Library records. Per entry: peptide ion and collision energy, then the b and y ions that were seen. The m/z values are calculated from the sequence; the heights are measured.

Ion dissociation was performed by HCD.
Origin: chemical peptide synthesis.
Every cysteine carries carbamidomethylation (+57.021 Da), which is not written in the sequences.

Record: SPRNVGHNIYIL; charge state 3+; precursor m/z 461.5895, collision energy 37
132.102	18	y1+
185.092	1	b2+
245.186	3	y2+
374.696	29	b7++
431.718	100	b8++
455.236	1	b4+
488.260	16	b9++
554.305	2	b5+
569.791	2	b10++
611.326	10	b6+
748.385	8	b7+
862.428	3	b8+
975.512	1	b9+

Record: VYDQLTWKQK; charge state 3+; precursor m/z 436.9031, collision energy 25
147.113	4	y1+
263.139	6	b2+
275.171	4	y2+
295.176	1	y4++
345.700	1	y5++
378.166	1	b3+
402.242	2	y6++
403.266	4	y3+
466.272	13	y7++
506.225	1	b4+
523.785	69	y8++
589.346	8	y4+
605.317	100	y9++
619.309	1	b5+
690.393	14	y5+
803.477	9	y6+
931.536	2	y7+
1046.563	1	y8+

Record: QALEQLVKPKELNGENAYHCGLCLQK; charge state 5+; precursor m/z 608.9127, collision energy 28
147.113	28	y1+
200.103	13	b2+
275.171	11	y2+
313.187	6	b3+
388.255	8	y3+
439.715	11	y7++
442.230	7	b4+
455.213	3	y11+++
508.244	36	y8++
548.286	20	y4+
570.288	13	b5+
589.776	35	y9++
625.294	24	y10++
661.370	7	y5+
682.316	100	y11++
711.007	47	y18+++
718.392	31	y6+
746.837	13	y12++
753.705	35	y19+++
775.348	52	y13++
786.728	22	y20+++
824.423	22	y21+++
832.369	28	y14++
867.109	13	y22+++
878.422	35	y7+
888.911	9	y15++
910.123	6	y23+++
953.433	4	y16++
1015.481	11	y8+
1066.007	6	y18++

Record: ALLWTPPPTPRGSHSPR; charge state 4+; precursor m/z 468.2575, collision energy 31
175.119	2	y1+
185.128	26	b2+
272.172	9	y2+
298.213	7	b3+
359.204	1	y3+
364.528	4	y10+++
396.879	42	y11+++
429.230	57	y12+++
447.239	5	y8++
462.913	3	y13+++
484.292	3	b4+
497.762	3	y9++
546.289	52	y10++
585.340	3	b5+
594.815	100	y11++
640.316	1	y6+
643.342	71	y12++
693.865	19	y13++

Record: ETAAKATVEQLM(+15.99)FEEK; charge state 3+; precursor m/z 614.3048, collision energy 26
147.113	18	y1+
203.103	15	y3++
231.098	11	b2+
276.155	24	y2+
350.155	4	y5++
405.198	11	y3+
406.697	15	y6++
470.726	8	y7++
515.264	10	b10++
552.266	48	y4+
571.806	4	b11++
572.304	4	b6+
635.305	9	y10++
673.352	4	b7+
699.302	100	y5+
734.871	13	y12++
770.390	20	y13++
772.420	9	b8+
805.908	50	y14++
812.386	91	y6+
856.432	10	y15++
901.463	10	b9+
940.444	50	y7+
1029.521	9	b10+
1069.487	25	y8+

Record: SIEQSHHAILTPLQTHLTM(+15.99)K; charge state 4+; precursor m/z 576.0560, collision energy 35
147.113	63	y1+
201.123	100	b2+
294.148	14	y2+
323.173	12	y5++
330.166	7	b3+
362.199	8	y9+++
373.697	9	y6++
395.196	24	y3+
410.191	16	b7++
437.726	9	y7++
445.709	20	b8++
494.268	13	y8++
508.280	24	y4+
542.795	89	y9++
558.793	31	b10++
593.318	31	y10++
609.317	23	b11++
615.333	12	y16+++
645.339	28	y5+
658.019	10	y17+++
701.034	34	y18+++
746.387	34	y6+
810.451	20	y14++
874.445	35	y7+
987.529	18	y8+
1084.582	40	y9+

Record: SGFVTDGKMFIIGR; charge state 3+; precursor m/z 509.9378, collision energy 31
145.061	11	b2+
175.119	23	y1+
232.140	13	y2+
292.129	40	b3+
345.224	26	y3+
458.309	20	y4+
461.271	21	y8++
492.245	12	b5+
518.784	15	y9++
569.308	100	y10++
605.377	28	y5+
618.842	54	y11++
692.376	17	y12++
720.887	18	y13++
736.417	34	y6+
921.534	10	y8+
1036.561	7	y9+

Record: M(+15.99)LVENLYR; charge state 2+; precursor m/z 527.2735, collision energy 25
175.119	15	y1+
261.127	89	b2+
283.158	1	y4++
338.182	22	y2+
347.680	1	y5++
360.195	74	b3+
397.214	6	y6++
451.266	11	y3+
453.756	1	y7++
489.238	6	b4+
565.309	28	y4+
603.281	2	b5+
694.352	86	y5+
716.365	3	b6+
793.420	100	y6+
879.428	1	b7+
906.504	11	y7+

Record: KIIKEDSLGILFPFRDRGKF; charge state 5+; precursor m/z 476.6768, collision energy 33
166.086	22	y1+
242.186	5	b2+
254.156	5	y4++
294.181	4	y2+
341.523	5	y8+++
351.203	2	y3+
355.270	8	b3+
364.221	2	b6++
389.720	1	y6++
390.545	2	y9+++
428.240	2	y10+++
463.254	2	y7++
483.365	1	b4+
492.790	3	b9++
507.304	7	y4+
511.780	100	y8++
549.332	2	b10++
585.314	54	y9++
622.331	7	y5+
641.856	65	y10++
675.702	2	y17+++
679.408	2	b12++
698.398	5	y11++
713.397	1	y18+++
726.909	25	y12++
814.467	2	b7+
984.572	8	b9+
1097.656	2	b10+